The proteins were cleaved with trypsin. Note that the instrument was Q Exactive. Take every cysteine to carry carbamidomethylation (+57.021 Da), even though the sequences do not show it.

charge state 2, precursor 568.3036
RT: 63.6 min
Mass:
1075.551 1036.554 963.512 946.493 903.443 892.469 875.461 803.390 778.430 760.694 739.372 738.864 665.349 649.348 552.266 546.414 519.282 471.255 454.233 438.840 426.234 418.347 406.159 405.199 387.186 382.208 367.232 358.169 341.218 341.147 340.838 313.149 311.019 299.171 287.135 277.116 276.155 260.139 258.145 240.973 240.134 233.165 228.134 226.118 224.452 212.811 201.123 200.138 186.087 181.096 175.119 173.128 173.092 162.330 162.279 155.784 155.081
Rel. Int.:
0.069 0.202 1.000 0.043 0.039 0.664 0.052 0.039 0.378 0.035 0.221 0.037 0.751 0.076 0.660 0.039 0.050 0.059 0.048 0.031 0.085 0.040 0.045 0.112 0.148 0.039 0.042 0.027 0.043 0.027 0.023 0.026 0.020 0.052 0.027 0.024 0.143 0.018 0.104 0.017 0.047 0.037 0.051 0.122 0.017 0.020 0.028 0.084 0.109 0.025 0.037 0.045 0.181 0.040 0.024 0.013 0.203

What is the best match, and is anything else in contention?
ATANLIFEEK (fairly confident); else ATANIIFEEK (doubtful)
The I/L forms fit the peaks equally well.

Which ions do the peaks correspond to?
| m/z | ion |
|---|---|
| 276.155 | y2 |
| 405.199 | y3 |
| 552.266 | y4 |
| 665.349 | y5 |
| 778.430 | y6 |
| 892.469 | y7 |
| 963.512 | y8 |
| 173.092 | b2 |
| 358.169 | b4 |
| 471.255 | b5 |
| 258.145 | y2-H2O |
| 387.186 | y3-H2O |
| 946.493 | y8-NH3 |
| 155.081 | b2-H2O |
| 226.118 | b3-H2O |
| 341.147 | b4-NH3 |
| 454.233 | b5-NH3 |
| 186.087 | int. AN |
| 200.138 | int. NL-CO |
| 228.134 | int. NL |
| 277.116 | int. FE |
| 287.135 | int. TAN |
| 299.171 | int. ANL |
| 341.218 | int. NLI |
| 406.159 | int. FEE |